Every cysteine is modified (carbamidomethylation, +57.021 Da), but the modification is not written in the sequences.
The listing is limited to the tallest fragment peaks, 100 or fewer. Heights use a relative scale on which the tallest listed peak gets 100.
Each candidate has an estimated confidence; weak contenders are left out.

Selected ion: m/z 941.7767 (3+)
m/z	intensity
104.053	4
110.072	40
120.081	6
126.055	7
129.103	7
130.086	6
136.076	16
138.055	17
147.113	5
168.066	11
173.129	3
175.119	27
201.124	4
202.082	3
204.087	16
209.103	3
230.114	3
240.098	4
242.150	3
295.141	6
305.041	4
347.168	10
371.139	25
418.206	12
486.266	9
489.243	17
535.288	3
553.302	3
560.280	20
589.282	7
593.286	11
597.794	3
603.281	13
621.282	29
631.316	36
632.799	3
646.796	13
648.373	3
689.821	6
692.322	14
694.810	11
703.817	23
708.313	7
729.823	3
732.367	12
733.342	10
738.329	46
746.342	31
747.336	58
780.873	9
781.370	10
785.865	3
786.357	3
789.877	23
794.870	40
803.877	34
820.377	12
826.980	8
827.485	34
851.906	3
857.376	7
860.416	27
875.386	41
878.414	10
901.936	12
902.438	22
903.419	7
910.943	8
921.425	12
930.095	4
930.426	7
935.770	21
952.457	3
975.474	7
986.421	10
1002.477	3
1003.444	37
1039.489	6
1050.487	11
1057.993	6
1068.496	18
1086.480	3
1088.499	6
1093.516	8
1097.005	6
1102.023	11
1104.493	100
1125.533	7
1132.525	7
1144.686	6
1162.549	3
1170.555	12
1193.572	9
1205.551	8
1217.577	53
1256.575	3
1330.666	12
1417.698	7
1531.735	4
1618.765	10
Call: [-17.0265]-QQMLHAQTFHSNSLLTQEDAAAAGDR
Estimated probability: 0.99
Molecular formula: C118H183N37O42S
Bonds covered: 23 of 25
Source protein: CDP-diacylglycerol--glycerol-3-phosphate 3-phosphatidyltransferase, mitochondrial (PGS1, Q32NB8)
Neutral mass: 2822.308 Da
Assigned peaks:
m/z 104.053: imm. M
m/z 110.072: imm. H
m/z 120.081: imm. F
m/z 173.129: SL-CO internal
m/z 175.119: y(1)
m/z 201.124: SL internal
m/z 202.082: SN internal
m/z 209.103: HA internal
m/z 230.114: QT internal
m/z 240.098: b(2)
m/z 347.168: y(3)
m/z 371.139: b(3)
m/z 418.206: y(4)
m/z 489.243: y(5)
m/z 560.280: y(6)
m/z 593.286: a(5)
m/z 603.281: b(10)²⁺
m/z 621.282: b(5)
m/z 631.316: y(7)
m/z 646.796: b(11)²⁺
m/z 692.322: b(6)
m/z 694.810: b(12)-H2O²⁺
m/z 703.817: b(12)²⁺
m/z 738.329: b(13)-H2O²⁺
m/z 746.342: y(8)
m/z 747.336: b(13)²⁺
m/z 794.870: b(14)-H2O²⁺
m/z 803.877: b(14)²⁺
m/z 820.377: b(7)
m/z 851.906: b(15)-NH3²⁺
m/z 857.376: y(9)-H2O
m/z 860.416: b(15)²⁺
m/z 875.386: y(9)
m/z 878.414: y(17)²⁺
m/z 901.936: b(16)-H2O²⁺
m/z 902.438: b(16)-H2O²⁺+i
m/z 903.419: b(8)-H2O
m/z 910.943: b(16)²⁺
m/z 921.425: b(8)
m/z 935.770: precursor-H2O³⁺
m/z 986.421: y(10)-NH3
m/z 1002.477: y(19)²⁺
m/z 1003.444: y(10)
m/z 1039.489: b(18)²⁺
m/z 1050.487: b(9)-H2O
m/z 1057.993: y(20)-NH3²⁺
m/z 1068.496: b(9)
m/z 1086.480: y(11)-H2O
m/z 1088.499: b(19)-NH3²⁺
m/z 1093.516: y(21)-NH3²⁺
m/z 1097.005: b(19)²⁺
m/z 1102.023: y(21)²⁺
m/z 1104.493: y(11)
m/z 1132.525: b(20)²⁺
m/z 1170.555: y(22)²⁺
m/z 1205.551: b(10)
m/z 1217.577: y(12)
m/z 1330.666: y(13)
m/z 1417.698: y(14)
m/z 1531.735: y(15)
m/z 1618.765: y(16)

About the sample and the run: Sample species: Homo sapiens. Sample conditions: material: kidney tissue; method: LC-MS/MS, Q Exactive HF. The enzyme used for digestion was trypsin. The method of fragmentation was HCD.